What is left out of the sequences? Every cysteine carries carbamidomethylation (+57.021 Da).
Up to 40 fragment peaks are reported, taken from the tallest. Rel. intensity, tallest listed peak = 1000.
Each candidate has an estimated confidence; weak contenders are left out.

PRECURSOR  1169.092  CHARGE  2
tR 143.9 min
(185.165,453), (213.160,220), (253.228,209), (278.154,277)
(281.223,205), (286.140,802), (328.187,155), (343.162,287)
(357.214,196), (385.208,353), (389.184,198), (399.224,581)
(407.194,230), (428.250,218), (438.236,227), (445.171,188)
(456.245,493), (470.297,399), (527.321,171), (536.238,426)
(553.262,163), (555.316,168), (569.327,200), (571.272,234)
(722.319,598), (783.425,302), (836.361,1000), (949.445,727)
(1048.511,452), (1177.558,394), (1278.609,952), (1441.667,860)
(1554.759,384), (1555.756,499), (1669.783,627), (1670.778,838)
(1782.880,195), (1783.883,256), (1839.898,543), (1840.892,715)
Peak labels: 278.154 = y2 +MK; 407.194 = y3 +E; 536.238 = y4 +E; 722.319 = y5 +W; 836.361 = y6 +N; 949.445 = y7 +I; 1048.511 = y8 +V; 1177.558 = y9 +E; 1278.609 = y10 +T; 1441.667 = y11 +Y; 1554.759 = y12 +L; 1669.783 = y13 +D; 1782.880 = y14 +L; 1839.898 = y15 +G; 213.160 = b2 +LV; 328.187 = b3 +D; 385.208 = b4 +G; 555.316 = b6 +LG; 783.425 = b8 +LD; 389.184 = y3-H2O; 185.165 = a2; 357.214 = a4; 527.321 = a6; 286.140 = internal DGL; 343.162 = internal DGLG; 399.224 = internal LGLD; 445.171 = internal WEE; 456.245 = internal EVIN; 1555.756 = y12 iso1; 1670.778 = y13 iso1; 1783.883 = y14 iso1; 1840.892 = y15 iso1
Putative IDs: {"LVDGLGLDLYTEVINWEEMK": "99%"}
Theoretical neutral mass: 2336.1610 Da | Matched intensity: 89% | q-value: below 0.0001 | Source protein: LPS biosynthesis protein WbpG (wbpG, Q6MME4) | Protein's organism: Bdellovibrio bacteriovorus | Observed mass: 2336.169 Da

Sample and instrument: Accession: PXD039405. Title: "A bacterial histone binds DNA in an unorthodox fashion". Sample conditions: organism: Bdellovibrio bacteriovorus; material: cells; extract: whole cell extract; method: Q Exactive, HCD, 120 min gradient. The proteins had been digested by trypsin. Peptides were fragmented with HCD.